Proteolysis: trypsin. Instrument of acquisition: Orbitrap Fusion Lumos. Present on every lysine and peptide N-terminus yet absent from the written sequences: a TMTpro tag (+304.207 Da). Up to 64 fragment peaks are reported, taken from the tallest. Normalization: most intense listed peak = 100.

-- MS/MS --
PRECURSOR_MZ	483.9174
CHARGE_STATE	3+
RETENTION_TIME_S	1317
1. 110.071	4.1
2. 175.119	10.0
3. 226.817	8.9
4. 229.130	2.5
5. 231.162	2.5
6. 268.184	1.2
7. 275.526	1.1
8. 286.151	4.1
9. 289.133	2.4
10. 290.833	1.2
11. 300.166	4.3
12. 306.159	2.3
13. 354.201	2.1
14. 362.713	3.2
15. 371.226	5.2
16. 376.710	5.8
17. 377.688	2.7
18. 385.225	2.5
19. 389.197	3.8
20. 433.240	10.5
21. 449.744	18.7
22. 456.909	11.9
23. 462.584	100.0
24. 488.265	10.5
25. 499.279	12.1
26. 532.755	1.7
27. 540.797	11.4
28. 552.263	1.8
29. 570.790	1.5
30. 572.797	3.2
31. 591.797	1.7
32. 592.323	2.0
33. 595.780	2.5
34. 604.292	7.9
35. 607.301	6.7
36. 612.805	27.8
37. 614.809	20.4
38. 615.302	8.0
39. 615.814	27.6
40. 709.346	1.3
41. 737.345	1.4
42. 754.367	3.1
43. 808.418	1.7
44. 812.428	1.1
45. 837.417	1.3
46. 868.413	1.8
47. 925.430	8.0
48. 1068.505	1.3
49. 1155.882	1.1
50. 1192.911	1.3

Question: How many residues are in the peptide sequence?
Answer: Residues: 9.

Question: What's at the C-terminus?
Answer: That is arginine (R).

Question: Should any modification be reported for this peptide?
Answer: Yes (oxidation on M7).

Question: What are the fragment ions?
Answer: 462.584 = prec-CH4SO 3+ | 449.744 = b5 2+ | 499.279 = b6 2+ | 488.265 = y4-CH4SO | 175.119 = y1 | 925.430 = y8-CH4SO | 376.710 = b4-NH3 2+ | 110.071 = Imm-H | 389.197 = y3-CH4SO | 572.797 = b7 2+ | 754.367 = y6-CH4SO | 231.162 = b1 2+ | 385.225 = b4 2+ | 289.133 = y2-NH3 | 306.159 = y2 | 868.413 = y7-CH4SO | 552.263 = y4

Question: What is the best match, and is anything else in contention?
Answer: RGNHEVM[+15.9949]MR
Match confidence: confident